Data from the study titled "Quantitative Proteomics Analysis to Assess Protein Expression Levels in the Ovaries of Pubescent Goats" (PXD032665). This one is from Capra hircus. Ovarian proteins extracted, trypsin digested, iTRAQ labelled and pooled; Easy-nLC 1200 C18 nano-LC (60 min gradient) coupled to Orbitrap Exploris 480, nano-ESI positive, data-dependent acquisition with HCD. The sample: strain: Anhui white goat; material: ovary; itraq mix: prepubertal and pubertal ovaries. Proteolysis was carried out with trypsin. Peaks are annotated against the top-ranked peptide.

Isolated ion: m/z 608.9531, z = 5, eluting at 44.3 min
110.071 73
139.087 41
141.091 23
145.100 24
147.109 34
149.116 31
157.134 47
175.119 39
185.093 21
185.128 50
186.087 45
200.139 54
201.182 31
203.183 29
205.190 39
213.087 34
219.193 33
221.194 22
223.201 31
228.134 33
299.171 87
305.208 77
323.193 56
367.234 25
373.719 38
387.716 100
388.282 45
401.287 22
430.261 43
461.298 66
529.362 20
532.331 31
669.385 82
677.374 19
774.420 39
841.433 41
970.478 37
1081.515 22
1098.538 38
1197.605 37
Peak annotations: y1 +R at 175.12, y3 +II at 401.29, y4 +M at 532.33, y5 +H at 669.39, y7 +GD at 841.43, y8 +E at 970.48, y9 +Q at 1098.54, y10 +V at 1197.61, b2 +IA at 185.13, b3 +N at 299.17, y9-NH3 at 1081.52, a2 at 157.13, internal DK(itraq8)E at 677.37, immonium H at 110.07
Putative peptide: IANLLK(itraq8)PDK(itraq8)EIVQEGDHMIIR, 99%
Modifications: an iTRAQ 8-plex tag on K6 and an iTRAQ 8-plex tag on K9; Formula: C121[13C]14H230N36[15N]2O38S; Theoretical neutral mass: 3039.7364 Da; Precursor error: -2.4 ppm; Explained intensity: 38%; Bond coverage: 10 of 20; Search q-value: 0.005; Order taken from the database: I1-A2, L4-I11, G15-D16